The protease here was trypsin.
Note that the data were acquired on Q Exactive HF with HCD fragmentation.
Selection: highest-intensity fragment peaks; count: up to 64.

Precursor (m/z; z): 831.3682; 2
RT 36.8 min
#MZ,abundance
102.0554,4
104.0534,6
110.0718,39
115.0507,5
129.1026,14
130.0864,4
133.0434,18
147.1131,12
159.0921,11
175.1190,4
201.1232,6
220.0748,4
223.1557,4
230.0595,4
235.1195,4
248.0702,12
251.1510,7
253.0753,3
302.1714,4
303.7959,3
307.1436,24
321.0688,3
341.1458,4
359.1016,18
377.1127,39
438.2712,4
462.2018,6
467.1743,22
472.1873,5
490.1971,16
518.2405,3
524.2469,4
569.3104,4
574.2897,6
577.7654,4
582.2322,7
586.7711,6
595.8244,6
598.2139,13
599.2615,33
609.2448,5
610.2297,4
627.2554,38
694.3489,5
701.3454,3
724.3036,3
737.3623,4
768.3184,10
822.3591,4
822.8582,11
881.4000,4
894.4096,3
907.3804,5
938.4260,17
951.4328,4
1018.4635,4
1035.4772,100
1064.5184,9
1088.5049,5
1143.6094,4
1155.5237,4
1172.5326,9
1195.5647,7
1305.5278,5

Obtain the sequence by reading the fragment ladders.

Precursor m/z 831.3682, charge 2+, neutral mass 1660.722 Da.

y ions read from the C-terminal end; the starting point is water plus a proton (19.018):
y1 147.1131: +128.0953 = K
y2 307.1436: +160.0305 = C(+57.02)
y3 467.1743: +160.0307 = C(+57.02)
y4 598.2139: +131.0396 = M
y6 768.3184: +170.1045 = a gap, perhaps A + V, or G + L/I
y7 881.4000: +113.0816 = L/I
y8 938.4260: +57.0260 = G
y9 1035.4772: +97.0512 = P
y10 1172.5326: +137.0554 = H
Intact peptide (MH+) less the final y ion: 489.20 = a stretch of undetermined residues

b series, read from the N-terminus, starting from a proton (1.007):
b2 248.0702: +247.0629 = a gap, perhaps C(+57.02) + S
b3 377.1127: +129.0425 = E
b4 490.1971: +113.0844 = L/I
b5 627.2554: +137.0583 = H
b6 724.3036: +97.0482 = P
b8 894.4096: +170.1060 = a gap, perhaps A + V, or G + L/I
b9 951.4328: +57.0232 = G
b10 1064.5184: +113.0856 = L/I
b11 1195.5647: +131.0463 = M
Going from the last b ion to the whole peptide (MH+ minus water): 448.15 = a stretch of undetermined residues

Reading, N- to C-terminus: [gap 247.0629]ELHPGLGLMC(+57.02)C(+57.02)K (unresolved stretches are given as masses). L = Leu or Ile.

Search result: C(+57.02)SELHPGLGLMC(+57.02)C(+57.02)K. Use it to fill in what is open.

247.0629 Da is C(+57.02)S, whose residues add up to 247.063.
The whole peptide comes to 1660.719 Da, against 1660.722 measured.

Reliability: 0.99
Peak labels:
147.1131,y1
307.1436,y2
467.1743,y3
598.2139,y4
768.3184,y6
881.4000,y7
938.4260,y8
1035.4772,y9
518.2405,y9²⁺
1172.5326,y10
586.7711,y10²⁺
248.0702,b2
377.1127,b3
490.1971,b4
627.2554,b5
724.3036,b6
894.4096,b8
951.4328,b9
1064.5184,b10
1195.5647,b11
129.1026,y1-H2O
130.0864,y1-NH3
230.0595,b2-H2O
359.1016,b3-H2O
472.1873,b4-H2O
609.2448,b5-H2O
133.0434,a1
220.0748,a2
462.2018,a4
599.2615,a5
822.3591,precursor-H2O²⁺
822.8582,precursor-NH3²⁺
223.1557,internal LH-CO
235.1195,internal HP
251.1510,internal LH
321.0688,internal C(+57.02)C(+57.02)
438.2712,internal PGLGL
569.3104,internal PGLGLM
102.0554,imm(E)
104.0534,imm(M)
110.0718,imm(H)